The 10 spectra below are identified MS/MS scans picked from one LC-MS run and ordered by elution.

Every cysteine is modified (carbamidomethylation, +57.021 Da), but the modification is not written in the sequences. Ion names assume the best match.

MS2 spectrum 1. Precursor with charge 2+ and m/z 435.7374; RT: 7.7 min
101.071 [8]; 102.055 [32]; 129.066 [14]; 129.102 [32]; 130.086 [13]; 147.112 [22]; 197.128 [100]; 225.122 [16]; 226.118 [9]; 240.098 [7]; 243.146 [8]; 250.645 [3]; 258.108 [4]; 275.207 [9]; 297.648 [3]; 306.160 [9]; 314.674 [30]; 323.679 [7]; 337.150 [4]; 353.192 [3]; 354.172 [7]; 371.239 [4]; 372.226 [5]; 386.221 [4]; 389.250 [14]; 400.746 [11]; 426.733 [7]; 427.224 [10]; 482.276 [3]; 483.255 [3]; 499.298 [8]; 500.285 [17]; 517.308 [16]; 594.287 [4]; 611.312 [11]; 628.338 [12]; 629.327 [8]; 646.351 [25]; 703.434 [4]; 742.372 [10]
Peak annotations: 147.112 [y1]; 275.207 [y2]; 389.250 [y3]; 517.308 [y4]; 646.351 [y5]; 323.679 [y5^2]; 225.122 [b2]; 129.102 [y1-18]; 130.086 [y1-17]; 371.239 [y3-18]; 372.226 [y3-17]; 499.298 [y4-18]; 500.285 [y4-17]; 250.645 [y4-17^2]; 628.338 [y5-18]; 629.327 [y5-17]; 314.674 [y5-18^2]; 197.128 [a2]; 426.733 [p-18^2]; 427.224 [p-17^2]; 240.098 [int. EQ-18]; 243.146 [int. NK]; 258.108 [int. EQ]; 101.071 [imm(Q)]; 102.055 [imm(E)]
Putative peptide: [-17.0265]-QIEQNKK 99%
Modified residues: cyclisation to pyroglutamate on the N-terminus
Elemental formula: C37H63N11O13
Intensity explained: 81%

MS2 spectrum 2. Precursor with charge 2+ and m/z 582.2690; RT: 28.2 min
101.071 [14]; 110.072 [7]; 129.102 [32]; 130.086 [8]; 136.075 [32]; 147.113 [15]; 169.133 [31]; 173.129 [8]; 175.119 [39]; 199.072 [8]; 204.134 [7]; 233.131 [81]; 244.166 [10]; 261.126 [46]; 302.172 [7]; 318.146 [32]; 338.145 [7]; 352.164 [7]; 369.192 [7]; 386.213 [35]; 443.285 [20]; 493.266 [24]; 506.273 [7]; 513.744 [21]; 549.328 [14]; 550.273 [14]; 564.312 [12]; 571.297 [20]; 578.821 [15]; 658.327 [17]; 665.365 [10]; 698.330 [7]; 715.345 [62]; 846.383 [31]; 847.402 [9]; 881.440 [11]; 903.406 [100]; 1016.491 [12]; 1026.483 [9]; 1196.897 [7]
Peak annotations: 175.119 [y1]; 386.213 [y3]; 571.297 [y5]; 658.327 [y6]; 715.345 [y7]; 846.383 [y8]; 903.406 [y9]; 1016.491 [y10]; 261.126 [b2]; 318.146 [b3]; 369.192 [y3-17]; 233.131 [a2]; 101.071 [imm(Q)]
Putative peptide: M[+15.9949]LGMGSGQPNR 99%
Modified residues: oxidation on M1
Elemental formula: C45H78N16O16S2
Intensity explained: 58%

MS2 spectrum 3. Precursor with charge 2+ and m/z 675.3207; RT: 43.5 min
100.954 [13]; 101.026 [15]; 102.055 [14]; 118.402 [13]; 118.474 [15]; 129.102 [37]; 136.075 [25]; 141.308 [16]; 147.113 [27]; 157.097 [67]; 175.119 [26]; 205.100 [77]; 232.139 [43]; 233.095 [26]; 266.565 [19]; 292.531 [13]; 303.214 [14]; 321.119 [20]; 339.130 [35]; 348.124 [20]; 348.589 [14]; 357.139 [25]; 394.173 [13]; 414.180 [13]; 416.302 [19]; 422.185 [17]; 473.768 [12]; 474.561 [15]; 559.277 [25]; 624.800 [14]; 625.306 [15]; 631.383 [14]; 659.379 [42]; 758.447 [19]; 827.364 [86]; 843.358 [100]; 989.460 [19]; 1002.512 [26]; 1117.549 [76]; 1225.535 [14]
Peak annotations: 147.113 [y1]; 303.214 [y2]; 416.302 [y3]; 659.379 [y5]; 758.447 [y6]; 1002.512 [y8]; 1117.549 [y9]; 559.277 [y9^2]; 624.800 [y10^2]; 233.095 [b2]; 348.124 [b3]; 129.102 [y1-18]; 205.100 [a2]; 102.055 [imm(E)]; 625.306 [y10^2 isotope]
Putative peptide: TMDDEVNELRK 99%
Modified residues: none
Elemental formula: C54H92N16O22S
Intensity explained: 41%

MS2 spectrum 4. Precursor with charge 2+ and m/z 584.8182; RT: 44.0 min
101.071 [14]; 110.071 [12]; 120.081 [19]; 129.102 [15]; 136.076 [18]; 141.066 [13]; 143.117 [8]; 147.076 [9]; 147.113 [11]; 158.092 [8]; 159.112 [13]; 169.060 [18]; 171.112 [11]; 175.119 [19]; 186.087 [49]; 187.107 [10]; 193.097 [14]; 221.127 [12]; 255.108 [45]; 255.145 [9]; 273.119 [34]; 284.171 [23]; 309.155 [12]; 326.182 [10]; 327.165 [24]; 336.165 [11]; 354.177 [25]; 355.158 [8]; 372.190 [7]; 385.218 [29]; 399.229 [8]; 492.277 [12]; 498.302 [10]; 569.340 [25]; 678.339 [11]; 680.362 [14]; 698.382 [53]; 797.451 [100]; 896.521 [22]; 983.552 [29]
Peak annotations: 147.113 [y1]; 284.171 [y2]; 385.218 [y3]; 498.302 [y4]; 569.340 [y5]; 698.382 [y6]; 797.451 [y7]; 399.229 [y7^2]; 896.521 [y8]; 983.552 [y9]; 492.277 [y9^2]; 186.087 [b2]; 273.119 [b3]; 372.190 [b4]; 129.102 [y1-18]; 169.060 [b2-17]; 255.108 [b3-18]; 354.177 [b4-18]; 355.158 [b4-17]; 158.092 [a2]; 159.112 [int. SV-28]; 187.107 [int. SV]; 110.071 [imm(H)]
Putative peptide: ANSVVEAITHK 99%
Modified residues: none
Elemental formula: C50H85N15O17
Intensity explained: 71%

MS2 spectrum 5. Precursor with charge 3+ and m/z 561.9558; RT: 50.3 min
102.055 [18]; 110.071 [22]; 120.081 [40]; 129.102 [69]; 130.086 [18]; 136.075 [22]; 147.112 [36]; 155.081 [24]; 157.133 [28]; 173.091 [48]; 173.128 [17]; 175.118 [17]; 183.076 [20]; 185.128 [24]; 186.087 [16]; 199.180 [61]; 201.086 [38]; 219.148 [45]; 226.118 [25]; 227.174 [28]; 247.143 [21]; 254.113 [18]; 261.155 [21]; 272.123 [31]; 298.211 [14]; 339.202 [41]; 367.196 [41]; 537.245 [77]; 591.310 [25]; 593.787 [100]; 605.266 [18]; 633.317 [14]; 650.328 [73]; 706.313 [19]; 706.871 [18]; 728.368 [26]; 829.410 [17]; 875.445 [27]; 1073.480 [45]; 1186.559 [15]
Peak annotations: 147.112 [y1]; 261.155 [y2]; 591.310 [y6]; 728.368 [y7]; 829.410 [y8]; 1073.480 [y10]; 537.245 [y10^2]; 1186.559 [y11]; 593.787 [y11^2]; 650.328 [y12^2]; 706.871 [y13^2]; 201.086 [b2]; 272.123 [b3]; 129.102 [y1-18]; 130.086 [y1-17]; 183.076 [b2-18]; 254.113 [b3-18]; 367.196 [b4-18]; 102.055 [a1]; 173.091 [a2]; 157.133 [int. AL-28]; 185.128 [int. AL]; 186.087 [int. AN]; 199.180 [int. LL-28]; 227.174 [int. LL]; 298.211 [int. ALL]; 110.071 [imm(H)]
Putative peptide: EAALLIDETHSTAANK 99%
Modified residues: none
Elemental formula: C71H118N20O27
Intensity explained: 74%

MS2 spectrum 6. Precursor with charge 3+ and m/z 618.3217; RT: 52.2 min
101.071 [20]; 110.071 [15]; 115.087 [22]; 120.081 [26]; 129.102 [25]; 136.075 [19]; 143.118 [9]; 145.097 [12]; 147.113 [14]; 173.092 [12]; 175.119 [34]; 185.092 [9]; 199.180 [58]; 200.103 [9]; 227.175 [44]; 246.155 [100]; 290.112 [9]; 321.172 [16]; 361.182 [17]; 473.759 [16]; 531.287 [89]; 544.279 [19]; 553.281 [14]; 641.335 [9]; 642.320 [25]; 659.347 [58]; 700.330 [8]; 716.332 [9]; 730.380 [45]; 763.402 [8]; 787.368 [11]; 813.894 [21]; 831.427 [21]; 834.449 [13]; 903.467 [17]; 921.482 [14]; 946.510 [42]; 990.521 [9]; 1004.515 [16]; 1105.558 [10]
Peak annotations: 175.119 [y1]; 246.155 [y2]; 361.182 [y3]; 531.287 [y5]; 659.347 [y6]; 730.380 [y7]; 831.427 [y8]; 700.330 [y14^2]; 813.894 [y17^2]; 227.175 [b2]; 763.402 [b8]; 834.449 [b9]; 921.482 [b10]; 641.335 [y6-18]; 642.320 [y6-17]; 321.172 [y6-18^2]; 903.467 [b10-18]; 1004.515 [b11-18]; 1105.558 [b12-18]; 553.281 [b12-18^2]; 199.180 [a2]; 145.097 [int. TA-28]; 173.092 [int. TA]; 200.103 [int. AQ]; 101.071 [imm(Q)]; 110.071 [imm(H)]
Putative peptide: LLVGAHGDASTTAQGLDAR 99%
Modified residues: none
Elemental formula: C77H129N25O28
Intensity explained: 75%

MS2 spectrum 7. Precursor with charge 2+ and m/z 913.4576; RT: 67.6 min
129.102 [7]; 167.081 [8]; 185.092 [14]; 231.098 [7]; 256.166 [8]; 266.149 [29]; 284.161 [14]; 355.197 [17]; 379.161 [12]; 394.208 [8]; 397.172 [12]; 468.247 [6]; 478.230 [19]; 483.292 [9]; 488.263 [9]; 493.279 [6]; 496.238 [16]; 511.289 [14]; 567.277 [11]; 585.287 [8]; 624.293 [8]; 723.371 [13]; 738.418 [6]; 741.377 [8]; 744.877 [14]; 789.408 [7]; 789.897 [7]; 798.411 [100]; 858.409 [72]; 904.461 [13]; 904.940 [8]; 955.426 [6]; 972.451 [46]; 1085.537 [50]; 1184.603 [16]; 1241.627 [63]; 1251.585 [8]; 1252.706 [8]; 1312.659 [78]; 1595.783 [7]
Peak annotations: 488.263 [y4]; 858.409 [y8]; 972.451 [y9]; 1085.537 [y10]; 1184.603 [y11]; 1241.627 [y12]; 1312.659 [y13]; 798.411 [y16^2]; 231.098 [b2]; 585.287 [b6]; 741.377 [b8]; 129.102 [y1-18]; 955.426 [y9-17]; 789.408 [y16-18^2]; 789.897 [y16-17^2]; 397.172 [b4-18]; 496.238 [b5-18]; 567.277 [b6-18]; 624.293 [b7-18]; 723.371 [b8-18]; 904.940 [p-17^2]; 167.081 [int. PS-18]; 185.092 [int. PS]; 266.149 [int. PSV-18]; 284.161 [int. PSV]; 355.197 [int. PSVA]; 511.289 [int. PSVAGV]
Putative peptide: ETPSVAGVINPGSEGFHK 90%
Modified residues: none
Elemental formula: C80H124N22O27
Intensity explained: 84%

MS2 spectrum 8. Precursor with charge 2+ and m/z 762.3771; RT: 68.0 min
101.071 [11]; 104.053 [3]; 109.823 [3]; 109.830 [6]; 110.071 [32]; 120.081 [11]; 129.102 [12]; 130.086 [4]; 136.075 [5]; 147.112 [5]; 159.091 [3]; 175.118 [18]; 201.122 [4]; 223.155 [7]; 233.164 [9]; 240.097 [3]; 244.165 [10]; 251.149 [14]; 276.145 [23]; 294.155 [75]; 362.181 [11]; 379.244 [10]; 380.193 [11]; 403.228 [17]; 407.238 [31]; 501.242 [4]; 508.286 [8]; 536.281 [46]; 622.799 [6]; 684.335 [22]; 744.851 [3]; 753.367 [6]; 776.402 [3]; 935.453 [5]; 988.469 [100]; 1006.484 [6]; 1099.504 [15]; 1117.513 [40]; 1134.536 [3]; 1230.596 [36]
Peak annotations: 175.118 [y1]; 403.228 [y3]; 988.469 [y8]; 1117.513 [y9]; 1230.596 [y10]; 684.335 [y11^2]; 294.155 [b3]; 407.238 [b4]; 536.281 [b5]; 1099.504 [y9-18]; 276.145 [b3-18]; 129.102 [a2]; 379.244 [a4]; 508.286 [a5]; 753.367 [p-18^2]; 223.155 [int. HL-28]; 251.149 [int. HL]; 362.181 [int. HLE-18]; 380.193 [int. HLE]; 110.071 [imm(H)]; 120.081 [imm(F)]
Putative peptide: GVHLEPEPFDVER 99%
Modified residues: none
Elemental formula: C68H102N18O22
Intensity explained: 85%

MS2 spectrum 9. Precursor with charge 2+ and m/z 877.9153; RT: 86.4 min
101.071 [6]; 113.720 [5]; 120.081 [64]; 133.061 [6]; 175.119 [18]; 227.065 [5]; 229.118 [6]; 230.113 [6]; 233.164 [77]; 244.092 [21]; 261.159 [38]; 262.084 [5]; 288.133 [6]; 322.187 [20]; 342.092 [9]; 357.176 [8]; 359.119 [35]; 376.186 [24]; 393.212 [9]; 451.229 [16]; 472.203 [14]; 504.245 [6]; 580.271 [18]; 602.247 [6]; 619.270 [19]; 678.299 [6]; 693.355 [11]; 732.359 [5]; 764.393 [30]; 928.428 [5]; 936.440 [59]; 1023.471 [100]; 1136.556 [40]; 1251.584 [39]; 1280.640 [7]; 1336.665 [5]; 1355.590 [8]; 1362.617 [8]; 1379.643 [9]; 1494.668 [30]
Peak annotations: 175.119 [y1]; 322.187 [y2]; 451.229 [y3]; 580.271 [y4]; 693.355 [y5]; 764.393 [y6]; 936.440 [y8]; 1023.471 [y9]; 1136.556 [y10]; 1251.584 [y11]; 1379.643 [y12]; 1494.668 [y13]; 261.159 [b2]; 376.186 [b3]; 504.245 [b4]; 619.270 [b5]; 732.359 [b6]; 1362.617 [y12-17]; 602.247 [b5-17]; 233.164 [a2]; 229.118 [int. LD]; 244.092 [int. DQ]; 357.176 [int. LDQ]; 359.119 [int. DQD]; 472.203 [int. LDQD]; 101.071 [imm(Q)]; 120.081 [imm(F)]
Putative peptide: FLDQDLSGDALEEFR 99%
Modified residues: none
Elemental formula: C77H115N19O28
Intensity explained: 90%

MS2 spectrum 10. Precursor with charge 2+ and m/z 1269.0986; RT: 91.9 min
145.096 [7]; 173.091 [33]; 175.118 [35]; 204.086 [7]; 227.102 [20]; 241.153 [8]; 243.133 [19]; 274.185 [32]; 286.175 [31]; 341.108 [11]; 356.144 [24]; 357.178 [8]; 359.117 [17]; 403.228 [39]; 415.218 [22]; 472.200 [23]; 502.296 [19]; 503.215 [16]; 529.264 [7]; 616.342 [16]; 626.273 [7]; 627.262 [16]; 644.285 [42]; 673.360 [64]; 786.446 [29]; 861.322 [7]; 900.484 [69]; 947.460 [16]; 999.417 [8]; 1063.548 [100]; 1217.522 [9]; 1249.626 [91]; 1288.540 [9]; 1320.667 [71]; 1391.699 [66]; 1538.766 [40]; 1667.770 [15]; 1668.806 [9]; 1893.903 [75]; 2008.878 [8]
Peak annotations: 175.118 [y1]; 274.185 [y2]; 403.228 [y3]; 502.296 [y4]; 616.342 [y5]; 673.360 [y6]; 786.446 [y7]; 900.484 [y8]; 1063.548 [y9]; 1249.626 [y10]; 1320.667 [y11]; 1391.699 [y12]; 1538.766 [y13]; 1893.903 [y16]; 947.460 [y16^2]; 173.091 [b2]; 286.175 [b3]; 415.218 [b4]; 529.264 [b5]; 644.285 [b6]; 999.417 [b9]; 1217.522 [b11]; 626.273 [b6-18]; 627.262 [b6-17]; 145.096 [a2]; 227.102 [int. PE]; 243.133 [int. IE]; 341.108 [int. END-18]; 356.144 [int. PEE]; 359.117 [int. END]; 472.200 [int. IEND]; 503.215 [int. PEEF]
Putative peptide: TAIENDPEEFAAWYNLGNVEVR 99%
Modified residues: none
Elemental formula: C113H165N29O38
Intensity explained: 94%

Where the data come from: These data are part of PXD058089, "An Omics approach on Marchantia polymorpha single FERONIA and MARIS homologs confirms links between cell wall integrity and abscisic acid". Sample from Marchantia polymorpha. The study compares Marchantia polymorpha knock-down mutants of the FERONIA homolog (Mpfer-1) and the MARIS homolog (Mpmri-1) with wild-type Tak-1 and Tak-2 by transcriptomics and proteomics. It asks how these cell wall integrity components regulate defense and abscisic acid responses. Experimental condition: run type: fraction series; material: thallus with rhizoids; pooled conditions: Tak-1, Tak-2, Mpfer-1, Mpmri-1; extract: strong cation exchange fractionation; fraction: SCX fraction 7. Digestion protease: trypsin. The peptide ions were fragmented by HCD; the mass spectrometer was Q Exactive Plus.